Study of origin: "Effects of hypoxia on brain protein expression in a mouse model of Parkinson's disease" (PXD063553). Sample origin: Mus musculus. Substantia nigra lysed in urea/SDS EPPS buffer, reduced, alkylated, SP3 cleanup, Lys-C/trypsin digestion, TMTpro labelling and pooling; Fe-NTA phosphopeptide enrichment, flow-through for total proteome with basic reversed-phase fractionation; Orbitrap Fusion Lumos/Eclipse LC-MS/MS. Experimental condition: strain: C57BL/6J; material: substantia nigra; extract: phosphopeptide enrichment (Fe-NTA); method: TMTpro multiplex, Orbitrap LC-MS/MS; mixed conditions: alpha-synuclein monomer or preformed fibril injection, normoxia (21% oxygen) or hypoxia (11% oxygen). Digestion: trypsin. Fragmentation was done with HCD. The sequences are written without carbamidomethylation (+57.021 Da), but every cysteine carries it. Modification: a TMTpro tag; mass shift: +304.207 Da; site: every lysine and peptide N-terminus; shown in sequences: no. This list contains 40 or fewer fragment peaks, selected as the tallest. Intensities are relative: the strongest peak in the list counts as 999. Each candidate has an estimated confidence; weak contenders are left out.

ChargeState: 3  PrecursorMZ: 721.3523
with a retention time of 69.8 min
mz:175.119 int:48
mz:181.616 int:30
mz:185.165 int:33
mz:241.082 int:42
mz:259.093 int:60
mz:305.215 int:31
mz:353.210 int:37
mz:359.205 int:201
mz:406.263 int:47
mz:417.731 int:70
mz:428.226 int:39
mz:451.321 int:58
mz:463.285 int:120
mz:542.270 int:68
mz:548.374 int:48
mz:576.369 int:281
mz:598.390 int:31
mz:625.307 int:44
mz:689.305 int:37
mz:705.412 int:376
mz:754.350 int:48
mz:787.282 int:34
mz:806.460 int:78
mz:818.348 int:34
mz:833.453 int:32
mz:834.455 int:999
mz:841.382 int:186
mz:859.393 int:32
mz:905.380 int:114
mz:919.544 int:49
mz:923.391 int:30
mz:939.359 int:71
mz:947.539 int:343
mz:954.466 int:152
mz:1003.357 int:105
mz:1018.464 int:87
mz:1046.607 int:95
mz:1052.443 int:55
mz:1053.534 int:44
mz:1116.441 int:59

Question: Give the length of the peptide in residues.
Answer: The peptide has 16 residues.

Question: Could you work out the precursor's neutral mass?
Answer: Using (m/z − 1.00728) × 3, the mass is 2161.035 Da.

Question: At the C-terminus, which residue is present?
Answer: The residue is arginine (R).

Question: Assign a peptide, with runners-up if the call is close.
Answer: {"TGLEELVLSEM[+15.9949]NS[+79.9663]PSR": "almost certain, 99%"}

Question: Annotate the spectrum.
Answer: 175.119 y1; 359.205 y3; 787.282 y6; 1003.357 y8; 1116.441 y9; 406.263 b1; 463.285 b2; 576.369 b3; 705.412 b4; 834.455 b5; 947.539 b6; 1046.607 b7; 428.226 y4-98; 542.270 y5-98; 689.305 y6-98; 818.348 y7-98; 905.380 y8-98; 939.359 y8-64; 1018.464 y9-98; 1052.443 y9-64; 841.382 y14-18^2+; 548.374 a3; 806.460 a5; 919.544 a6; 241.082 internal EE-18; 259.093 internal EE; 305.215 whole tag